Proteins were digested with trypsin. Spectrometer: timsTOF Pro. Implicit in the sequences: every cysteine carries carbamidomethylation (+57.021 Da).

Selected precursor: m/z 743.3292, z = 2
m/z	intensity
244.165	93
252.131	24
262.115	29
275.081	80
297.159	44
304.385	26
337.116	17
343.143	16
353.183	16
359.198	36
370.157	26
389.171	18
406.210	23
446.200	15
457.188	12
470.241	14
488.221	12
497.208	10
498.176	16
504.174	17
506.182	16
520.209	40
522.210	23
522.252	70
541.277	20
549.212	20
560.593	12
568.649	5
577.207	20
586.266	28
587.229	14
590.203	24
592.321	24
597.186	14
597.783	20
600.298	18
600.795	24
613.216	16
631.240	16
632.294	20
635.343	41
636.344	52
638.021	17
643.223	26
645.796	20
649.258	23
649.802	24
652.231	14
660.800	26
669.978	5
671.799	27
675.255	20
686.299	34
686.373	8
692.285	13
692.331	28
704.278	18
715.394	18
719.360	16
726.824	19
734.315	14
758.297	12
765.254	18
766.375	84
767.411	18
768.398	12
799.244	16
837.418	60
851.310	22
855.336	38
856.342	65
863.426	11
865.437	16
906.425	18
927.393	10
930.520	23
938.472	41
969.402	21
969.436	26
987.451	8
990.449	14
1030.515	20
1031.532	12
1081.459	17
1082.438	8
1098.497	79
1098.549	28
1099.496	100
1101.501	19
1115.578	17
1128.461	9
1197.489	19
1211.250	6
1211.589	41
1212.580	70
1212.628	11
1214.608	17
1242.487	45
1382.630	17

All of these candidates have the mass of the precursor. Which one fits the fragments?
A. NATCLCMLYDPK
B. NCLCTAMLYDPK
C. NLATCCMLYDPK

B
Totals of matched b and y ions: 8 for A, 13 for B and 8 for C.

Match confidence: 99%
Peak identities: y9 13C at 1099.50; y2 at 244.17; y6 at 766.38; b2 at 275.08; y9 at 1098.50; y4 at 522.25; y7 at 837.42; b10 at 1242.49; y5 at 635.34; y8 at 938.47; y10 at 1211.59; y3 at 359.20; y11++ at 686.30; b3-H2O at 370.16; b7 at 851.31; y10-NH3++ at 597.78; y9-NH3 at 1081.46; b5-H2O at 631.24; precursor-H2O++ at 734.32